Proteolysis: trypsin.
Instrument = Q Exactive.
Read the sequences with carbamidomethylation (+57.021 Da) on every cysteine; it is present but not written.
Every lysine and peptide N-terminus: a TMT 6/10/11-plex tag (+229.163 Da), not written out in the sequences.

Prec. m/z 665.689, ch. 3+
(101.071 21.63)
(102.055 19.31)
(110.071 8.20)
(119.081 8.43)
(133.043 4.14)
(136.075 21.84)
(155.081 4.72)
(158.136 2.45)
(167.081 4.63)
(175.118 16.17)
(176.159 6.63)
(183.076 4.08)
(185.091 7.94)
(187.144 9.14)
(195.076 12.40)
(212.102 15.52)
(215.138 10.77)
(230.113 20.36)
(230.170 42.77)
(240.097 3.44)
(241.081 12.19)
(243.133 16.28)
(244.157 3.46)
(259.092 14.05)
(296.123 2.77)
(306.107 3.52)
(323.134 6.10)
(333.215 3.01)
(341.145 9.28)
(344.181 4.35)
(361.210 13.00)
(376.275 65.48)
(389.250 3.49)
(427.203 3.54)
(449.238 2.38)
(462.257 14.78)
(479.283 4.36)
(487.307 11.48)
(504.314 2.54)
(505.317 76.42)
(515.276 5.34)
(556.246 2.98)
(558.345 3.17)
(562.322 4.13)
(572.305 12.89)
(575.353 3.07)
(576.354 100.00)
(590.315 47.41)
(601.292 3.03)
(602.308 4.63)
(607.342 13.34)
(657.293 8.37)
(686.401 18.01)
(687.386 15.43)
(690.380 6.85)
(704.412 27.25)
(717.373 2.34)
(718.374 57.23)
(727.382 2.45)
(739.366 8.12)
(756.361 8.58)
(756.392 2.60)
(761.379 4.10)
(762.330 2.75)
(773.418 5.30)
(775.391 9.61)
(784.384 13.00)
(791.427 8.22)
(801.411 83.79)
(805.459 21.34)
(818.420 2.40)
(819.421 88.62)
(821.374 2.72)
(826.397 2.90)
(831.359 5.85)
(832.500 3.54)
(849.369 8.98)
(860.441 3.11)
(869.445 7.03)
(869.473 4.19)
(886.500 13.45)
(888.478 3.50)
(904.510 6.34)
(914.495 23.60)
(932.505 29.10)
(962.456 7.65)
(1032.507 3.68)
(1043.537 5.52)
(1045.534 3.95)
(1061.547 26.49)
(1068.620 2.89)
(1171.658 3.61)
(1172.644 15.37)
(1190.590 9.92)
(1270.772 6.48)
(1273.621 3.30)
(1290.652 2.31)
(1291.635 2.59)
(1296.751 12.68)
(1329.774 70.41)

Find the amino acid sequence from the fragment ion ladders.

The precursor sits at m/z 665.689 with charge 3+, so the neutral mass is 1994.045 Da.

y series | from C-terminus | start H2O + H+ (19.018):
y1 376.275: +357.257 = K(+229.16)
y2 505.317: +129.042 = E
y3 576.354: +71.037 = A
y4 704.412: +128.058 = Q
y5 805.459: +101.047 = T
From the last y ion to the intact peptide (MH+): 1189.59 = an unassigned stretch

b ladder (N-terminus first), start = proton (1.007):
b1 361.210: +360.203 = M with the terminal +229.16
b2 462.257: +101.047 = T
b3 590.315: +128.058 = Q
b4 718.374: +128.059 = Q
b5 819.421: +101.047 = T
b6 932.505: +113.084 = L/I
b7 1061.547: +129.042 = E
b8 1190.590: +129.043 = E
b9 1291.635: +101.045 = T

Matched peptide: MTQQTLEETQAEK. Calculated mass: 1994.040 Da. Note that the steps do not separate L from I.

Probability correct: 99%
Peaks accounted for:
y3: 576.354
b5: 819.421
b5-H2O: 801.411
y2: 505.317
y1: 376.275
b4: 718.374
b3: 590.315
intact tag: 230.170
b6: 932.505
y4: 704.412
b7: 1061.547
b6-H2O: 914.495
immonium Q: 101.071
y5: 805.459
internal TQ: 230.113
immonium E: 102.055
y4-H2O: 686.401
internal LE: 243.133
internal TQ-H2O: 212.102
y4-NH3: 687.386
b2: 462.257
internal EE: 259.092
b1: 361.210
b3-H2O: 572.305
internal EE-H2O: 241.081
y2-H2O: 487.307
internal TL: 215.138
b8: 1190.590
internal TL-CO: 187.144
a5: 791.427
a4: 690.380
a6: 904.510
b7-H2O: 1043.537
internal TLE: 344.181
a3: 562.322
y7-H2O: 1045.534
y2-H2O 2+: 244.157
b9-H2O: 1273.621
y3-H2O: 558.345
a1: 333.215
b9: 1291.635